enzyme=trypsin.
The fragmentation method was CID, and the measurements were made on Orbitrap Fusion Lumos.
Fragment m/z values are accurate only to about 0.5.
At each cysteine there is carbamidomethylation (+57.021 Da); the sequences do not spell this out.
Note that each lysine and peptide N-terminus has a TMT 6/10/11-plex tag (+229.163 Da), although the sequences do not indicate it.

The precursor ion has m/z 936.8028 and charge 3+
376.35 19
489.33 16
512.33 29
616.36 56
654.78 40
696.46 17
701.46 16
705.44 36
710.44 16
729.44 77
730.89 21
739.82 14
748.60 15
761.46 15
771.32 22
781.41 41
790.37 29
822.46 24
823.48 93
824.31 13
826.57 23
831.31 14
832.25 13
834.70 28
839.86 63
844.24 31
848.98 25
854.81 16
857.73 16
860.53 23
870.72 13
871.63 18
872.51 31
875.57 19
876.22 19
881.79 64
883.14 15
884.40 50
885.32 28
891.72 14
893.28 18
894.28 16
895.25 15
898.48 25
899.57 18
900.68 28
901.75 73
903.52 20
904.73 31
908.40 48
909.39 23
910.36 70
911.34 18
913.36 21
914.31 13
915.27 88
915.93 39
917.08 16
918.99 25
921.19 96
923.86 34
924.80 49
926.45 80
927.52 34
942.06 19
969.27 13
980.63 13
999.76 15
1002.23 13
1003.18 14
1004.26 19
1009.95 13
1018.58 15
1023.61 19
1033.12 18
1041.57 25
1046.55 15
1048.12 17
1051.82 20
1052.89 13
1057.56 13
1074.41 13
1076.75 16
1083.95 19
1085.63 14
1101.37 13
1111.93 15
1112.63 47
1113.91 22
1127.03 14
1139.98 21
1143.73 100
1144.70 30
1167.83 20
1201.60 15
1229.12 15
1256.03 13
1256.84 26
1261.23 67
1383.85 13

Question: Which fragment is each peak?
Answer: 654.78 = b(10)++; 705.44 = b(11)++; 771.32 = b(5); 844.24 = b(22)+++; 848.98 = b(14)++; 881.79 = b(23)+++; 884.40 = b(15)++; 908.40 = b(6); 909.39 = b(6) iso1; 926.45 = y(8); 927.52 = y(8) iso1; 942.06 = b(16)++ or y(18)-H2O++; 1041.57 = y(9); 1112.63 = y(10); 1139.98 = b(20)++

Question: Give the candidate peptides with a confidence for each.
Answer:
1. IAQNDHDLGDTSTVADPSVINHLF, secure

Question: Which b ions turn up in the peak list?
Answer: b5, b6, b10, b11, b14, b15, b20, b22 and b23.